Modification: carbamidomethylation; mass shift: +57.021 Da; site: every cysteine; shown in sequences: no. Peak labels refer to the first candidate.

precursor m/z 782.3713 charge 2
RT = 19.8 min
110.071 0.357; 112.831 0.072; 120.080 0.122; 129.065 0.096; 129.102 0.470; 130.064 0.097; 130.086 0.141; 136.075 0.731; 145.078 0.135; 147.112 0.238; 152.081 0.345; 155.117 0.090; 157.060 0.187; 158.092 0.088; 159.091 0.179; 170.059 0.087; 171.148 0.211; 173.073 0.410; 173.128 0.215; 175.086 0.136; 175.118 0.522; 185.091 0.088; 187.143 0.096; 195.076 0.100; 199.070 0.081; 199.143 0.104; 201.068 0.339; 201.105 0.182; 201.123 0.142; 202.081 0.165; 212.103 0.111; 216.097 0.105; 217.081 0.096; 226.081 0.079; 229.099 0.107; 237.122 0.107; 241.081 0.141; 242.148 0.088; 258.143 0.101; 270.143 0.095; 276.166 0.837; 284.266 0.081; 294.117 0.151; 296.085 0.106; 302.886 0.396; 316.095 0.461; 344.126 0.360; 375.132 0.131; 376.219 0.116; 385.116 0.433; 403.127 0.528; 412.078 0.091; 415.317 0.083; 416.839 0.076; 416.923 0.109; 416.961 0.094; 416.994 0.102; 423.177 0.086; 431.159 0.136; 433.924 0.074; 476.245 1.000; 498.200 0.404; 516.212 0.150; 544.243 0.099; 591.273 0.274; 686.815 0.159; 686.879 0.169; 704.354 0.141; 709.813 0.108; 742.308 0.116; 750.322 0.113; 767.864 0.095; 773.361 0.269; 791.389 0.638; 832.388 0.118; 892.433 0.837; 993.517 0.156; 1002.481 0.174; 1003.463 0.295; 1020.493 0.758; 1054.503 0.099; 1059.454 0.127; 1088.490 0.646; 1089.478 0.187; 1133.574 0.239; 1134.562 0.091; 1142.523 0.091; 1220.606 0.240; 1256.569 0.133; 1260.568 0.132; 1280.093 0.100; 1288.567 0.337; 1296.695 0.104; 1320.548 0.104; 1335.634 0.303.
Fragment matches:
y1-NH3: 158.092
y1: 175.118
b2-H2O: 229.099
y2: 276.166
b3: 344.126
b4: 431.159
y4: 476.245
b5: 544.243
y5: 591.273
y6: 704.354
y7: 791.389
y8: 892.433
y9-H2O: 1002.481
y9-NH3: 1003.463
y9: 1020.493
b10: 1088.490
y10: 1133.574
y11: 1220.606
a12: 1260.568
b12: 1288.567
Peptide: M[+15.9949]VD[-18.0106]SLQTSLDAETR
Est. probability: 25%
Close rivals: something else, probability 75%
Precursor neutral mass: 1562.728 Da

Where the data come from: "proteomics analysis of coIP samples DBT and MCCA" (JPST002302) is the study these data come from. Species: Mus musculus. Conditions of this sample: genotype: wild type; treatment: anti-MCCA antibody pull-down. The proteins underwent trypsin digestion. The peptide ions were fragmented by HCD; the mass spectrometer was Q Exactive.